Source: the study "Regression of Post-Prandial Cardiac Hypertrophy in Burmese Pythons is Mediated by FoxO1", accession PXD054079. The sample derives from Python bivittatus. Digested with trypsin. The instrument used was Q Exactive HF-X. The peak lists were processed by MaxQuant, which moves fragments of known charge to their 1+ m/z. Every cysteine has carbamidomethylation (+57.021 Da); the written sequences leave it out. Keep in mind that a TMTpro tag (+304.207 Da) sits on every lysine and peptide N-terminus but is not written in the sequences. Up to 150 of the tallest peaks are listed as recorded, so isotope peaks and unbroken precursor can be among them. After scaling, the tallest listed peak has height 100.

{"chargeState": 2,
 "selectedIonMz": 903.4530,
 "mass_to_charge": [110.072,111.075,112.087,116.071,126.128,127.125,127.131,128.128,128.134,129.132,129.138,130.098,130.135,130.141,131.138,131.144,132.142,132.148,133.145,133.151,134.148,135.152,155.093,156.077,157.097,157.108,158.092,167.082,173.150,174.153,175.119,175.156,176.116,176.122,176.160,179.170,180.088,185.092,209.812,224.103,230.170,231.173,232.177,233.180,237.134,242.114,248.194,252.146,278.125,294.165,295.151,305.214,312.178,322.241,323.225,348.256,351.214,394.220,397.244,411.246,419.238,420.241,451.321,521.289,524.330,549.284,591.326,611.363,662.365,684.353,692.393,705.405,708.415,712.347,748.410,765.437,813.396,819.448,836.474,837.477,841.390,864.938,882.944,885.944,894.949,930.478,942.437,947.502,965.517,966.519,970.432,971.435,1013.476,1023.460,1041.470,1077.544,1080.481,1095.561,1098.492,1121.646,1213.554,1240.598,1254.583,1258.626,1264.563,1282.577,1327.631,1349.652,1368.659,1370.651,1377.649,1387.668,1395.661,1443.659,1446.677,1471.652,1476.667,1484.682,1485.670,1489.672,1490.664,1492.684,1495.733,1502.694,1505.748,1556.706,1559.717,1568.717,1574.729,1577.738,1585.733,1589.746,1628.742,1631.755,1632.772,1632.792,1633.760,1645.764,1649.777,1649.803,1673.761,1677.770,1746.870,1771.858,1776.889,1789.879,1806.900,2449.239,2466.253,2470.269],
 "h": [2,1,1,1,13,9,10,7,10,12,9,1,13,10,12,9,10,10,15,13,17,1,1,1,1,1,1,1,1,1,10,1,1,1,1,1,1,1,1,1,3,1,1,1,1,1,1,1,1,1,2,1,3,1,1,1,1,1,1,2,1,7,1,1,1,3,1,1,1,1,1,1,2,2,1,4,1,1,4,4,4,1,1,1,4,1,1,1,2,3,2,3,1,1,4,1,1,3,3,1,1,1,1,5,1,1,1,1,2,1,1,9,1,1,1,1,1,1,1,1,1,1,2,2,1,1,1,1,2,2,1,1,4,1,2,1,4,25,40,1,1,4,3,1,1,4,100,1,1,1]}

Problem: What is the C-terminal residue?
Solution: Arginine, R.

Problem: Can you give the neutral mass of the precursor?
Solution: Take the m/z, subtract 1.00728, multiply what remains by 2, and you get 1804.891 Da.

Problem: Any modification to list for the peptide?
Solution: No modifications to list.

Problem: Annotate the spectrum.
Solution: 175.119 -> y1 +R, 312.178 -> y2 +H, 411.246 -> y3 +V, 524.330 -> y4 +I, 611.363 -> y5 +S, 708.415 -> y6 +P, 765.437 -> y7 +G, 836.474 -> y8 +A, 965.517 -> y9 +E, 420.241 -> b1 +D, 549.284 -> b2 +E, 712.347 -> b3 +Y, 841.390 -> b4 +E, 970.432 -> b5 +E, 1041.470 -> b6 +A, 1098.492 -> b7 +G, 1282.577 -> b9 +PS, 1395.661 -> b10 +I, 157.108 -> y1-H2O, 158.092 -> y1-NH3, 294.165 -> y2-H2O, 295.151 -> y2-NH3, 394.220 -> y3-NH3, 748.410 -> y7-NH3, 819.448 -> y8-NH3, 947.502 -> y9-H2O, 1240.598 -> y11-NH3, 1368.659 -> y12-H2O, 1023.460 -> b6-H2O, 1080.481 -> b7-H2O, 1264.563 -> b9-H2O, 1377.649 -> b10-H2O, 521.289 -> a2, 684.353 -> a3, 813.396 -> a4, 942.437 -> a5, 1013.476 -> a6, 1254.583 -> a9, 224.103 -> int. GPS-H2O, 242.114 -> int. GPS, 397.244 -> int. PSIV, 110.072 -> Imm-H, 112.087 -> Imm-R-NH3, 305.214 -> cleaved tag, 126.128 -> reporter ion, 127.125 -> reporter ion, 127.131 -> reporter ion, 128.128 -> reporter ion, 128.134 -> reporter ion, 129.132 -> reporter ion, 129.138 -> reporter ion, 130.135 -> reporter ion, 130.141 -> reporter ion, 131.138 -> reporter ion, 131.144 -> reporter ion, 132.142 -> reporter ion, 132.148 -> reporter ion, 133.145 -> reporter ion, 133.151 -> reporter ion, 134.148 -> reporter ion, 135.152 -> reporter ion, 111.075 -> Imm-H isotope, 176.122 -> y1 isotope, 971.435 -> b5 isotope

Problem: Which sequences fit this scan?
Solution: DEYEEAGPSIVHR
Confidence: 0.99

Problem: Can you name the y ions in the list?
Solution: y1, y2, y3, y4, y5, y6, y7, y8 and y9.

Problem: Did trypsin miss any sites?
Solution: No, none.

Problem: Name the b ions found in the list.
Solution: b1, b2, b3, b4, b5, b6, b7, b9 and b10.

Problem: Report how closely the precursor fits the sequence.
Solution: A theoretical m/z of 903.4531 puts the error at -0.1 ppm.